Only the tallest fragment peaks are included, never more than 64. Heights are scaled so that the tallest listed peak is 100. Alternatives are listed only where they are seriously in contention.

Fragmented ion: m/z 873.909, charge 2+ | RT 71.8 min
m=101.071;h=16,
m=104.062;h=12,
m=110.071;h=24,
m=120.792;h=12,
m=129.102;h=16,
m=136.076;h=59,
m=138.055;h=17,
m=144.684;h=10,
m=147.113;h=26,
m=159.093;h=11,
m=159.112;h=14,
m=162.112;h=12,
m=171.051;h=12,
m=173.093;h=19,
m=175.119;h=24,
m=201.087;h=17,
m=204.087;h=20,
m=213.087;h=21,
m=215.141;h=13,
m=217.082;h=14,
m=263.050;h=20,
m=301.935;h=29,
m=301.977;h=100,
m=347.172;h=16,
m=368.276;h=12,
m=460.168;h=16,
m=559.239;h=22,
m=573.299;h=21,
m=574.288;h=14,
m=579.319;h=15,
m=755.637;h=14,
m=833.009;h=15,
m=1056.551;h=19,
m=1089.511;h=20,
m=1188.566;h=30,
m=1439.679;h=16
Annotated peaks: 1188.566: y11, 175.119: y1, 559.239: b6, 1089.511: y10, 460.168: b5, 101.071: immonium Q, 347.172: y3, 1439.679: b15-H2O
Top candidate: SDDAAVVAQESIVDGDR [high]
Elemental formula: C70H115N21O31 | Theoretical neutral mass: 1745.8068 Da | Bonds covered: 5 of 16 | Neutral mass: 1745.803 Da

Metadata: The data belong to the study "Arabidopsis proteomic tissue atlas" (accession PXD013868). Source organism: Arabidopsis thaliana. Recorded for this sample: strain: Columbia-0; genotype: wild type. Enzyme: trypsin. Acquired on Q Exactive HF with HCD.